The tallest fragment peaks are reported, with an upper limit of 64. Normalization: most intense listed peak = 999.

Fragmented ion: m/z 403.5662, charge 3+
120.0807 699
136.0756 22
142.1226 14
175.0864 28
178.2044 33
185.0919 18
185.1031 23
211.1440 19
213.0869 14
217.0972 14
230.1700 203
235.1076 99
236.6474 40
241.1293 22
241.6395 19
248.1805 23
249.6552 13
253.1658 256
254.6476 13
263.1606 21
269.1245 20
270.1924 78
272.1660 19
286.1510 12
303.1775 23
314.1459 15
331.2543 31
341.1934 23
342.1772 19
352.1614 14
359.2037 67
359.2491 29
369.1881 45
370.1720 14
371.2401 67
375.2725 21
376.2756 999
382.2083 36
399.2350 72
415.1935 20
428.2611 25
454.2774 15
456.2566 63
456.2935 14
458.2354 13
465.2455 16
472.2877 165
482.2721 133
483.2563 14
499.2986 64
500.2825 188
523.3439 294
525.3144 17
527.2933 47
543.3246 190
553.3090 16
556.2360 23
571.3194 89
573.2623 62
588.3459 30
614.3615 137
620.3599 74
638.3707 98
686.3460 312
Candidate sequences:
#1 IRETADFK(tmt) (99%)
PTMs: a TMT 6/10/11-plex tag on K8
Theoretical neutral mass: 1207.6764 Da
Precursor mass error: +0.3 ppm
Share of listed intensity explained: 76%
Cleavages seen: 6 of 7
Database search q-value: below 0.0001
Species: Mus musculus
Observed mass: 1207.677 Da
Ion assignments: imm(F) = 120.0807 | tag ion = 230.1700 | b4-18^2 = 241.6395 | b2-17 = 253.1658 | b2 = 270.1924 | RE internal = 286.1510 | y1-17 = 359.2491 | a3 = 371.2401 | y1 = 376.2756 | b3-17 = 382.2083 | b3 = 399.2350 | RETA internal = 458.2354 | a4 = 472.2877 | b4-18 = 482.2721 | b4-17 = 483.2563 | b4 = 500.2825 | y2 = 523.3439 | a5 = 543.3246 | b5-18 = 553.3090 | b5 = 571.3194 | y3-18 = 620.3599 | y3 = 638.3707 | b6 = 686.3460

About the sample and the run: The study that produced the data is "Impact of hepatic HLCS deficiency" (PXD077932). The analysed material came from Mus musculus. Experimental condition: run type: fraction series; material: liver; genotype: Hlcs floxed; time: 24 h fasted; tmt mix: eGFP-injected control and iCre-injected Hlcs liver knockout; fraction: 23. The proteins had been digested by trypsin. Instrument: Orbitrap Fusion Lumos, HCD.